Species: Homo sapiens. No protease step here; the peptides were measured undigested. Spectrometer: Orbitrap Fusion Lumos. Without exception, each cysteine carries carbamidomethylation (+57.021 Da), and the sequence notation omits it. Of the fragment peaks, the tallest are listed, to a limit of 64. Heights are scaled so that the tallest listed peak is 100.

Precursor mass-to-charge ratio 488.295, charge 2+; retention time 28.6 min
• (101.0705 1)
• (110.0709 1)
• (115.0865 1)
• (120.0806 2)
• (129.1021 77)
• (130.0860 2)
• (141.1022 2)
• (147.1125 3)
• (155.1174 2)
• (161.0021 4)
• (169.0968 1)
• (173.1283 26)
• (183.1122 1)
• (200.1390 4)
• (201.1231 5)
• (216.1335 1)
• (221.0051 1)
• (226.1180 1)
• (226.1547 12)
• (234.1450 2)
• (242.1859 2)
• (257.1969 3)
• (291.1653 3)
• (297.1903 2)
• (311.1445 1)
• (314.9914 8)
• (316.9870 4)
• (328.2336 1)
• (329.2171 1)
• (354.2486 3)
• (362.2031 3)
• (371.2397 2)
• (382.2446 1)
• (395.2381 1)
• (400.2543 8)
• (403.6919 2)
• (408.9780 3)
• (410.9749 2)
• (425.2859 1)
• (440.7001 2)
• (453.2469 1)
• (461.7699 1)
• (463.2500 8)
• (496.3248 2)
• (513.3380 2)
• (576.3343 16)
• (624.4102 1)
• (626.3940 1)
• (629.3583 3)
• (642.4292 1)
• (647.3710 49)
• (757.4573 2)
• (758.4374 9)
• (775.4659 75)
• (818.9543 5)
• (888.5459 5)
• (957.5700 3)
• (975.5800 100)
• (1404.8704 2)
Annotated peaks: {"y1": 147.11, "y2": 234.15, "y3": 291.17, "y4": 362.20, "y5": 463.25, "y6": 576.33, "y7": 647.37, "y8": 775.47, "y9": 888.55, "b2": 201.12, "b3": 329.22, "b4": 400.25, "b5": 513.34, "y1-H2O": 129.10, "y1-NH3": 130.09, "y2-H2O": 216.13, "y7-H2O": 629.36, "y8-H2O": 757.46, "y8-NH3": 758.44, "b2-H2O": 183.11, "b4-H2O": 382.24, "a2": 173.13, "p": 975.58, "internal KA": 200.14, "internal LK": 242.19}
Possible sequences:
1) SLKAITAGSK	99%
Molecular formula: C42H78N12O14 | Calculated monoisotopic mass: 974.5760 Da | Bonds covered: 9 of 9 | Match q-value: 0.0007 | Source protein: Endonuclease G, mitochondrial (ENDOG, Q14249) | Protein positions: 288-297 | Species: Homo sapiens